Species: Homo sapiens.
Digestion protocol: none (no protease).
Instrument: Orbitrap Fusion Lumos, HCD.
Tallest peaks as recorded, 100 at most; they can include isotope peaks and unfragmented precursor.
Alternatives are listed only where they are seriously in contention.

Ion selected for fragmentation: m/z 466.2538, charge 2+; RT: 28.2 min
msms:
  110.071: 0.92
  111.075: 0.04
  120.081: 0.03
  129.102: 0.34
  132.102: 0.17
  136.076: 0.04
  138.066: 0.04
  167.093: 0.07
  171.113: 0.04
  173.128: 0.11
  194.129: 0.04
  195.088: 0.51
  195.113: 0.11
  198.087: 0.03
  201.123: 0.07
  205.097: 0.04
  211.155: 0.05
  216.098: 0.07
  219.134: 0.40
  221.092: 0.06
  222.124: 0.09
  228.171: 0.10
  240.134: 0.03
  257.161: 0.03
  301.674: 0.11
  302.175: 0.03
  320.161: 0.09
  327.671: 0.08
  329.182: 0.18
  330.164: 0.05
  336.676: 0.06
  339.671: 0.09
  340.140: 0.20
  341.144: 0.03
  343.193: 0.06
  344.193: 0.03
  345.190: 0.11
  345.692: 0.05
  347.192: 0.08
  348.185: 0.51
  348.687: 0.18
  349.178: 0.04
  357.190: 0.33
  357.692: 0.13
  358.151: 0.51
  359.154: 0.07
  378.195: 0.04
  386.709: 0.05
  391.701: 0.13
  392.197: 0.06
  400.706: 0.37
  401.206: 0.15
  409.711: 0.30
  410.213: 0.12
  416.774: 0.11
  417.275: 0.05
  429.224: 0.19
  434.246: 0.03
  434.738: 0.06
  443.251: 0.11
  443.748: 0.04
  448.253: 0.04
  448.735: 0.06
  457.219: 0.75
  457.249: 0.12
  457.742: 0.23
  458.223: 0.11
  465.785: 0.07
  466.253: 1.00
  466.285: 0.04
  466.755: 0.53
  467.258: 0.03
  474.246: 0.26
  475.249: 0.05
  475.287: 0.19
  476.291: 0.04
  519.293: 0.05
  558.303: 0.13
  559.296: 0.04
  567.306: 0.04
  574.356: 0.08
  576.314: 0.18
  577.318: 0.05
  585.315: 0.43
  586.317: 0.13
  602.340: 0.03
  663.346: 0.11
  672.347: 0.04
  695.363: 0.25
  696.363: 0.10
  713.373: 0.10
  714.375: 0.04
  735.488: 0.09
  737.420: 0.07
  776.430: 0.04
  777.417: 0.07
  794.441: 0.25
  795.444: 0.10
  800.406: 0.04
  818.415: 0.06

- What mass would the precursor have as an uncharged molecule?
  930.493 Da, obtained as 2 × (m/z − 1.00728).

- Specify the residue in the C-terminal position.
  Leucine or isoleucine, written L/I.

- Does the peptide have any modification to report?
  Nope.

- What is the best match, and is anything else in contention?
  HGYVKQSL
Match probability: 0.99
Also possible: -

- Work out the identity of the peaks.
  466.253 precursor(2+), 110.071 imm. H, 457.219 b4, 466.755 precursor(2+)+i, 348.185 b6-H2O(2+), 358.151 b3, 195.088 b2, 585.315 b5, 219.134 y2, 400.706 b7(2+), 357.190 b6(2+), 695.363 b6-H2O, 794.441 y7, 457.742 precursor-NH3(2+), 340.140 b3-H2O, 475.287 y4, 429.224 a4, 329.182 y3-H2O, 348.687 b6-H2O(2+)+i, 132.102 y1, 401.206 b7(2+)+i, 357.692 b6(2+)+i, 586.317 b5+i, 391.701 b7-H2O(2+), 457.249 precursor-H2O(2+), 458.223 b4+i, 713.373 b6, 696.363 b6-H2O+i, 228.171 int VK, 795.444 y7+i, 320.161 int GYV, 347.192 y3, 574.356 y5, 777.417 y7-NH3, 167.093 a2, 216.098 int QS, 359.154 b3+i, 737.420 y6, 201.123 y2-H2O, 221.092 int GY, 392.197 b7-NH3(2+), 330.164 y3-NH3, 519.293 int YVKQ, 714.375 b6+i, 567.306 b5-H2O, 776.430 y7-H2O, 476.291 y4+i, 136.076 imm. Y, 448.253 int GYVK, 111.075 imm. H+i, 800.406 b7, 467.258 precursor(2+)+2i, 198.087 int QS-H2O, 341.144 b3-H2O+i, 344.193 int KQS, 257.161 int KQ

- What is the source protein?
  Glutathione S-transferase LANCL1 (LANCL1, O43813), residues 89 to 96.

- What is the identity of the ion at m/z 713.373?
  That peak, m/z 713.373, is b6: the first 6 residues (HGYVKQ), charge 1+.